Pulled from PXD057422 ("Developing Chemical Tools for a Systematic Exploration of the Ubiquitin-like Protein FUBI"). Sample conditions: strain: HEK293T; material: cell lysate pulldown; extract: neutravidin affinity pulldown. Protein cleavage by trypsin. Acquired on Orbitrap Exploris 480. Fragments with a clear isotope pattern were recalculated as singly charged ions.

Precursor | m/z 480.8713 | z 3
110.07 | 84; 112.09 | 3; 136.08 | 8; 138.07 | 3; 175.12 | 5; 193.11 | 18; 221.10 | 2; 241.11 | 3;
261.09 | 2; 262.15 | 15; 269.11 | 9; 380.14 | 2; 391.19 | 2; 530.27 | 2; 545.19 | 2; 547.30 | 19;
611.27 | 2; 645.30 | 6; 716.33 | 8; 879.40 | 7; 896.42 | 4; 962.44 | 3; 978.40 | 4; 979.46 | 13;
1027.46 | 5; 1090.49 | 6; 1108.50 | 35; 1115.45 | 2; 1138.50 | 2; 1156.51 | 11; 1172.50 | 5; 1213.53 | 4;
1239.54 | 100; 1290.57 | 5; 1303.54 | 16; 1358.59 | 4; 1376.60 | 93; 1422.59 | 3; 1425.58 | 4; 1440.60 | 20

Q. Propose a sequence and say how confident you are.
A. HMEM[Oxidation]YADRESR (confidence 0.90); or HM[Oxidation]EMYADRESR (confidence 0.05)
The doubt is over which residue is modified.

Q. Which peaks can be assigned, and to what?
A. imm. H 110.07, imm. R-NH3 112.09, imm. Y 136.08, y1 175.12, a2 241.11, y2 262.15, b2 269.11, b3-H2O 380.14, y3 391.19, y4-NH3 530.27, b4 545.19, y4 547.30, y5-NH3 645.30, y6-NH3 716.33, y7-NH3 879.40, y7 896.42, y8-CH4SO 979.46, y9-CH4SO 1108.50, b9-CH4SO 1115.45, y9 1172.50, y10-CH4SO 1239.54, y10 1303.54, p 1440.60